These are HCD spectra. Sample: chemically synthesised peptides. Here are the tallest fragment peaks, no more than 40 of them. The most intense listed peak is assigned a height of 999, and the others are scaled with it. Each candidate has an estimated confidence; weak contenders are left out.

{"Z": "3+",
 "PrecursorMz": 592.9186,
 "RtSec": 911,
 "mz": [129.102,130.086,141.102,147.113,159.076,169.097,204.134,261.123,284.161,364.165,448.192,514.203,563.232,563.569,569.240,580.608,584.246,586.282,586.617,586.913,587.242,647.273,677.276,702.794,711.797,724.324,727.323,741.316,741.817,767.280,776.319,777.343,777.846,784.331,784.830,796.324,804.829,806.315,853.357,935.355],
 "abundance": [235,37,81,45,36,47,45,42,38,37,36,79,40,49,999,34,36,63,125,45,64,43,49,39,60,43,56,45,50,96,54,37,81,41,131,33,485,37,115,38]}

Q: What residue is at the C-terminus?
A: Arginine, i.e. R.

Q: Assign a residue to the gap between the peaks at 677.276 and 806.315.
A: Gap of 129.039 observed, consistent with residue mass 129.043 for glutamate (E).

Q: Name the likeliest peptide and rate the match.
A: APGEETEKEEEEEDR (0.99)

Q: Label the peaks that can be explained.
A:
| m/z | ion |
|---|---|
| 569.240 | y14^3 |
| 804.829 | y13^2 |
| 853.357 | y14^2 |
| 141.102 | a2 |
| 587.242 | precursor-NH3^3 |
| 711.797 | y11^2 |
| 776.319 | y12^2 |
| 677.276 | y5 |
| 169.097 | b2 |
| 586.913 | precursor-H2O^3 |
| 647.273 | y10^2 |
| 702.794 | y11-H2O^2 |
| 935.355 | y7 |
| 806.315 | y6 |
| 796.324 | y13-NH3^2 |